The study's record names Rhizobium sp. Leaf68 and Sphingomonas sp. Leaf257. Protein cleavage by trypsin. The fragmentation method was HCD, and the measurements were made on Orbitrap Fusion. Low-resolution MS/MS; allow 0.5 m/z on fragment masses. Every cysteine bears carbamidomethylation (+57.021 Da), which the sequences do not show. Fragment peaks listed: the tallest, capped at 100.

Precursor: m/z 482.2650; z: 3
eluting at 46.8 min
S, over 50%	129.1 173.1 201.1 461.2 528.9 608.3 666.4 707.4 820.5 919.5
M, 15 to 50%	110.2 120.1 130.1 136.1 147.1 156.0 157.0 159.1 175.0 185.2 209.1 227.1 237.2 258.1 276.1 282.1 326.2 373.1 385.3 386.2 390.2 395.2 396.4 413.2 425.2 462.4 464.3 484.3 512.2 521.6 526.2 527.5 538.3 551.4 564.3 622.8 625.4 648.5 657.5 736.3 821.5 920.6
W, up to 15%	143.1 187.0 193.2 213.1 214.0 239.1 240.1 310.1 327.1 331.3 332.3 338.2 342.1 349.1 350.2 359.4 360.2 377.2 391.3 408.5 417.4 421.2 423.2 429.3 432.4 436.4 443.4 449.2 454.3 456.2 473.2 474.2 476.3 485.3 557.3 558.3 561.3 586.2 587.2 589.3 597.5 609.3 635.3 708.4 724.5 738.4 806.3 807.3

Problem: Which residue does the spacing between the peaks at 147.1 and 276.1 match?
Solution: Gap of 129.0 observed, consistent with residue mass 129.0 for glutamate (E).

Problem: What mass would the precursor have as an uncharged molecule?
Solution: M = (m/z − 1.00728) × 3 = 1443.773 Da.

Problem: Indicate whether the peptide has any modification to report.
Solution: No, nothing to report.

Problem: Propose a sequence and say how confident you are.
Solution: LSSTHVIVFANEK
How sure: 99%

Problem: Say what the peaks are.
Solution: y1 +K (147.1), y2 +E (276.1), y3 +N (390.2), y4 +A (461.2), y5 +F (608.3), y6 +V (707.4), y7 +I (820.5), y8 +V (919.5), y9++ +H (528.9), y11++ +ST (622.8), y12++ +S (666.4), b2 +LS (201.1), b5 +STH (526.2), b6 +V (625.4), b7 +I (738.4), y1-H2O (129.1), y2-H2O (258.1), y3-NH3 (373.1), a2 (173.1), Imm-F (120.1), y3 isotope (391.3), y5 isotope (609.3), y6 isotope (708.4), y7 isotope (821.5), y8 isotope (920.6)

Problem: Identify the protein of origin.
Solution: AAA family ATPase (HKX05_09520, A0A7Y7QYB1, Sphingomonas sanguinis), residues 5 to 17; the same sequence is also encoded elsewhere (other genes: 2).